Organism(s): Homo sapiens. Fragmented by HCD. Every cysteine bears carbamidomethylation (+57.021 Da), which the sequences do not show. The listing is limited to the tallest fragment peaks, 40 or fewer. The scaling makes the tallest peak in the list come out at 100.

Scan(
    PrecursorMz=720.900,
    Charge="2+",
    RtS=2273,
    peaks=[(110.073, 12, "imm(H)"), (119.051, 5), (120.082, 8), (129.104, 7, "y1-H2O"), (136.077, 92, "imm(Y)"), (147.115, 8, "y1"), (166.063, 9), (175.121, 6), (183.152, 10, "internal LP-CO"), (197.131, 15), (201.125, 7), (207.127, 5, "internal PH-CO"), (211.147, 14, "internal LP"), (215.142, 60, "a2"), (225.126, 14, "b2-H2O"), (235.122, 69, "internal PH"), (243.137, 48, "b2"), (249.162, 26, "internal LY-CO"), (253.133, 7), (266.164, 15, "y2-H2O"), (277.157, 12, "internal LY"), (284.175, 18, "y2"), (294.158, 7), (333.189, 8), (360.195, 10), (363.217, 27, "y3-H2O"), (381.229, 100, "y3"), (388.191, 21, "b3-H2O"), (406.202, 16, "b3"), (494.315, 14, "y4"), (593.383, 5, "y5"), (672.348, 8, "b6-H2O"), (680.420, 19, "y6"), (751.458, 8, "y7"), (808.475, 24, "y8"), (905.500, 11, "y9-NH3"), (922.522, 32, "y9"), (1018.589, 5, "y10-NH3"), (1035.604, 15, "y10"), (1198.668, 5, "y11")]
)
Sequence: ELYLNGASVLPHK (0.99)
Modifications: none | Calculated monoisotopic mass: 1439.7773 Da | Share of listed intensity explained: 90% | Backbone bonds with an ion: 11 of 12 | Residues the ladder does not order: E1-L2